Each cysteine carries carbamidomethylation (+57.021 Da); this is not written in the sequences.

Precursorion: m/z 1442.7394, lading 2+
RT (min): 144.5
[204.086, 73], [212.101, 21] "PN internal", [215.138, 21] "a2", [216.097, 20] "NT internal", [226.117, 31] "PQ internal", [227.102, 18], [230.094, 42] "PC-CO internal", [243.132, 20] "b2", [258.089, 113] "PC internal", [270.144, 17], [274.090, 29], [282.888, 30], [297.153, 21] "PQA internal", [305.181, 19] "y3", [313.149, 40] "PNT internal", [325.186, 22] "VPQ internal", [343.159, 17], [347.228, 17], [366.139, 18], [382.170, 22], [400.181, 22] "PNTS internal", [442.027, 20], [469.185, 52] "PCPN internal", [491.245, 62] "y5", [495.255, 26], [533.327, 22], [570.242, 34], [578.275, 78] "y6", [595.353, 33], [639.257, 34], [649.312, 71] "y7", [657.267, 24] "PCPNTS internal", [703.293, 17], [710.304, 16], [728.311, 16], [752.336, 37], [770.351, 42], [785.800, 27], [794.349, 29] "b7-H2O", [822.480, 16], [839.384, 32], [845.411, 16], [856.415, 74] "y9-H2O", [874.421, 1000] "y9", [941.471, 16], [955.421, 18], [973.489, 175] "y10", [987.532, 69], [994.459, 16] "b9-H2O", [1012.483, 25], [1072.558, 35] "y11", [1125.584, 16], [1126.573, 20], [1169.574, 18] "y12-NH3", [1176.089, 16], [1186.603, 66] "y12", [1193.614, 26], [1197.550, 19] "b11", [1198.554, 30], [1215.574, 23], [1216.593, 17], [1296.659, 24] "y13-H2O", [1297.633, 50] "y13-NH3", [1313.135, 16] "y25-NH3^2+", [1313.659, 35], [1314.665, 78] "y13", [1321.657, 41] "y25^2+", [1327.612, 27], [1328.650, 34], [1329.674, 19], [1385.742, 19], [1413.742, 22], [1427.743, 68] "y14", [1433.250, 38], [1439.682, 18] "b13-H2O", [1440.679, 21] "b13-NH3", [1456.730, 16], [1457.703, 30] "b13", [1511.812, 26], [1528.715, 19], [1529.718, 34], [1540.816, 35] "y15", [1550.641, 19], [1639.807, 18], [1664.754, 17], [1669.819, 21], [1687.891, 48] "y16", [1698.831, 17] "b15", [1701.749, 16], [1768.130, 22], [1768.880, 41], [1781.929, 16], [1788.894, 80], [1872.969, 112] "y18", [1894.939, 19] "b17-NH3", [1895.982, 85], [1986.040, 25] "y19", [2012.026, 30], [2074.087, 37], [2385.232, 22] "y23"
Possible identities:
* ELPCPNTSIGQFLIQNVVPQASGESAK, probability 0.90
Chemical formula: C125H202N34O42S
Theoretical neutral mass: 2883.4437 Da
Precursor error: +7.1 ppm
Share of listed intensity explained: 63%
Cleavages seen: 16 of 26
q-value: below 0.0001
Protein: Heat shock protein 4a (HSPA4, A0A671TS18)

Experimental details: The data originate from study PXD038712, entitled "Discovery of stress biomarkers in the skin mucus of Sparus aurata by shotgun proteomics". The sample was prepared from Sparus aurata. The sample: material: skin mucus; treatment: hypoxia. Digest: trypsin. Mass spectrometer used: Q Exactive.